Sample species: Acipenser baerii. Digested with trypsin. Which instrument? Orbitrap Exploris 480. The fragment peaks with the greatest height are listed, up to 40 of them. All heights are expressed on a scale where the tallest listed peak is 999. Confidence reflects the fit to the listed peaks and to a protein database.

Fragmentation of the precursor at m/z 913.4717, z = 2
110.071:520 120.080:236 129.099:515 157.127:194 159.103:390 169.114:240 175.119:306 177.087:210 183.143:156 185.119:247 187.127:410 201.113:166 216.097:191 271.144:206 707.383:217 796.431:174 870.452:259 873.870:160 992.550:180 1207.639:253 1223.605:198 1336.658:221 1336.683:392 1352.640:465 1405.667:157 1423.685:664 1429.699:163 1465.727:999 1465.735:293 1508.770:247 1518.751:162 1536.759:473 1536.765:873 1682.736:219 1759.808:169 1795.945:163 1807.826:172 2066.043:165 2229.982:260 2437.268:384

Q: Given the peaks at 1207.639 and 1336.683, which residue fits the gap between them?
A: The match is glutamate (E): gap 129.044, residue mass 129.043.

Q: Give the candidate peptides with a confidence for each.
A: LPSVQDRPVSQEEALSA
Probability: 99%

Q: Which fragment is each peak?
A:
* 177.087 = y2 +SA
* 1429.699 = y13
* 796.431 = b7
* 992.550 = b9 +PV
* 1207.639 = b11 +SQ
* 1336.683 = b12 +E
* 1465.727 = b13 +E
* 1536.765 = b14 +A
* 1518.751 = b14-H2O
* 1508.770 = a14

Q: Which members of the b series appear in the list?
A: b7, b9, b11, b12, b13 and b14.

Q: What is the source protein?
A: Pantetheinase (EOD39_10749, A0A662YUQ4, Acipenser ruthenus), residues 638 to 654 (shared; other genes: 1).